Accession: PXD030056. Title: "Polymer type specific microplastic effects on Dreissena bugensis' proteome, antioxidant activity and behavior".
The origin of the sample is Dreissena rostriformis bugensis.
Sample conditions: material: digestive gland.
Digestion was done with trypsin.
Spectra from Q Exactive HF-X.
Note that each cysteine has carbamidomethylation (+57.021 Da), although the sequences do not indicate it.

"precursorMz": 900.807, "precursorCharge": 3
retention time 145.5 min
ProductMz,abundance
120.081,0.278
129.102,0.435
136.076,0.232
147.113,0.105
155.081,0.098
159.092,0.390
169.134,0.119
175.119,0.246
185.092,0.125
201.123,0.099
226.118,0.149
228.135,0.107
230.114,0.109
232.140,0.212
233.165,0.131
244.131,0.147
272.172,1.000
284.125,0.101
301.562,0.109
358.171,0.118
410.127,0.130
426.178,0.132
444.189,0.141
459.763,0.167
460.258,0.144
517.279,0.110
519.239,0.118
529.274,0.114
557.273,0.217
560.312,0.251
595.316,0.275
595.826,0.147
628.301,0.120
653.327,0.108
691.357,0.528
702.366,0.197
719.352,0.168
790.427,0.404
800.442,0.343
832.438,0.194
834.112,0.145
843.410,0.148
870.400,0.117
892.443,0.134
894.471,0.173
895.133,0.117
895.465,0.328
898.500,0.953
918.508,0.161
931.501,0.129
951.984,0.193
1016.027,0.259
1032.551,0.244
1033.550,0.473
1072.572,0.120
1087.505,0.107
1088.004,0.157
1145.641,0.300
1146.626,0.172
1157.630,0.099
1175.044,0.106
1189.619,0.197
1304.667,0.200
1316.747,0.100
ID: EAWGLIKDGVIDVDGVDKVMSAGLGR
Reliability: 99%
Mods: none
Formula: C118H194N32O38S
Theoretical neutral mass: 2699.3953 Da
Protein match: Lambda-crystallin (DPMN_103204, A0A9D4JZZ4)
Protein positions: 183-208
Measured neutral mass: 2699.399 Da
Assigned peaks:
- 691.36: y(7)
- 1033.55: y(10)
- 790.43: y(8)
- 159.09: immonium W
- 895.47: b(8)-H2O
- 595.32: y(12)^2
- 1016.03: y(20)^2
- 560.31: y(6)
- 175.12: y(1)
- 557.27: b(5)
- 232.14: y(2)
- 1304.67: y(13)
- 1189.62: y(12)
- 702.37: y(14)^2
- 951.98: y(19)^2
- 894.47: y(18)^2
- 459.76: y(9)^2
- 918.51: y(9)
- 244.13: KD internal
- 834.11: y(24)^3
- 444.19: b(4)
- 426.18: b(4)-H2O
- 1072.57: y(21)^2
- 895.13: parent-NH3^3
- 529.27: a(5)
- 517.28: y(10)^2
- 228.14: GLG internal
- 1157.63: y(23)^2
Likely interfering peptide: SPADDGLLTVLSLGGEEK/2 at m/z 900.97, with y(1) 147.11, b(2) 185.09, y(5) 519.24, y(7) 719.35, y(8) 832.44, y(11) 1145.64